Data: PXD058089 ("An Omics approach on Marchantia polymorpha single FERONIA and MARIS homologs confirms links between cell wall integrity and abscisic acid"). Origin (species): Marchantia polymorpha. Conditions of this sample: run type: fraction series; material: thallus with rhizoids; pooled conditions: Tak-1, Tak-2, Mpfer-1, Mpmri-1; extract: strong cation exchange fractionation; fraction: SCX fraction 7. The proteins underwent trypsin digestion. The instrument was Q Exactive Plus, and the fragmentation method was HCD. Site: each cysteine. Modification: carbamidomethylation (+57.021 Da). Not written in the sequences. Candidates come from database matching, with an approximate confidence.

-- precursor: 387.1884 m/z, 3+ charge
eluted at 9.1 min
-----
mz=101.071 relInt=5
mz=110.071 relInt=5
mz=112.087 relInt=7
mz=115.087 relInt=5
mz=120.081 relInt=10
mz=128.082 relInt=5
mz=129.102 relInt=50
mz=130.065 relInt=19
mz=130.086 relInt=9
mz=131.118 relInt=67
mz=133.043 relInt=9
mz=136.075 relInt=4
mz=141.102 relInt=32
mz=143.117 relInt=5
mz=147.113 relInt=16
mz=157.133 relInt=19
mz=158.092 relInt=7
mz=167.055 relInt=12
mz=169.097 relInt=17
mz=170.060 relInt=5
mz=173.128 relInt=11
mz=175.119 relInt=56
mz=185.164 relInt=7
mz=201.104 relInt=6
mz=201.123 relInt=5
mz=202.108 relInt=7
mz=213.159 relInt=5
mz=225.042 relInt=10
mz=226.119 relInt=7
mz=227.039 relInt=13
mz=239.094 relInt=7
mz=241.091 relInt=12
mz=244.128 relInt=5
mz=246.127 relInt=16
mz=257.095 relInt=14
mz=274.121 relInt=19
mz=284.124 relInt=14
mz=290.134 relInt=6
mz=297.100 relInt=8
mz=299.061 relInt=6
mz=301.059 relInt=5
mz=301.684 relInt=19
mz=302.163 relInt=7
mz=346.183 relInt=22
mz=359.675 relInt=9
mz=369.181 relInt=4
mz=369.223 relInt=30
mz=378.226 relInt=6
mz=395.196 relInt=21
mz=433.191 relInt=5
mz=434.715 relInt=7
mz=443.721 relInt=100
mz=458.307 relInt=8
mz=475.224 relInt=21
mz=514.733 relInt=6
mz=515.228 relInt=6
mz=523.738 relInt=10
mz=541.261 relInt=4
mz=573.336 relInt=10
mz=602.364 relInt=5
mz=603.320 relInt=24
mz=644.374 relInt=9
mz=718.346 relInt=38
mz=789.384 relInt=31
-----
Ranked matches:
1. LCPADKEGNR, probability 99%
PTMs: only the fixed ones | Monoisotopic mass: 1158.5452 Da | Precursor error: -1.5 ppm | Explained intensity: 51% | Cleavages seen: 8 of 9 | From protein: formate--tetrahydrofolate ligase (Mp_7g15390, A0AAF6BZV5) | Position in protein: 177-186 | Species: Marchantia polymorpha | Measured neutral mass: 1158.543 Da
What each peak is:
  112.087 immonium R-NH3
  133.043 immonium C(cam)
  141.102 int. PA-CO
  158.092 y1-NH3+
  169.097 int. PA
  175.119 y1+
  244.128 int. DK
  246.127 a2+
  274.121 b2+
  284.124 int. PAD
  302.163 y5++
  346.183 y3+
  359.675 y6++
  395.196 y7++
  434.715 y8-H2O++
  443.721 y8++
  475.224 y4+
  514.733 y9-H2O++
  515.228 y9-NH3++
  523.738 y9++
  541.261 int. PADKE
  603.320 y5+
  718.346 y6+
  789.384 y7+